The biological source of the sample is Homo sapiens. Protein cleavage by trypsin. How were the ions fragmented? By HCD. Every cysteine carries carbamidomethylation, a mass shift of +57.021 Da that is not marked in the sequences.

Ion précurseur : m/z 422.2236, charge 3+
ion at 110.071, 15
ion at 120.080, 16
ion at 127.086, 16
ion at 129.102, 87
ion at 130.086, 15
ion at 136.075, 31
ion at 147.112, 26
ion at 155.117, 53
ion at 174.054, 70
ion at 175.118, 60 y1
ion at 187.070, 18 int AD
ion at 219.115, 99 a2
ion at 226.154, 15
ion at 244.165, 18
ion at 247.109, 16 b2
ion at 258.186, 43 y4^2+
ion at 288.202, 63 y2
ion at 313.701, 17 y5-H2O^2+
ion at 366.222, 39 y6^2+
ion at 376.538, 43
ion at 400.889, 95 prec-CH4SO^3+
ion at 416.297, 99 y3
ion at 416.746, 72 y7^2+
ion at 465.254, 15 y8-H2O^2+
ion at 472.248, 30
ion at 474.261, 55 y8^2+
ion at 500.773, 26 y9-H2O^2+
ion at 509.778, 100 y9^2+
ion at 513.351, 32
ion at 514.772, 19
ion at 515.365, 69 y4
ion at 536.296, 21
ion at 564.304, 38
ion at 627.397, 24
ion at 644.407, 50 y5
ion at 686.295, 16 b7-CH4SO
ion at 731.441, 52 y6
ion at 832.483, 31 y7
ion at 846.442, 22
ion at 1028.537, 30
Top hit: M[Oxidation]VADTSEVKLR, probability 99%
Formula: C52H93N15O19S; Theoretical neutral mass: 1263.6493 Da; Precursor error: -0.2 ppm; Explained intensity: 63%; Protein: Putative nucleotidyltransferase MAB21L1 (MAB21L1, Q13394); Residues: 151-161; Precursor neutral mass: 1263.649 Da; Residues whose order the peaks leave open: M1-V2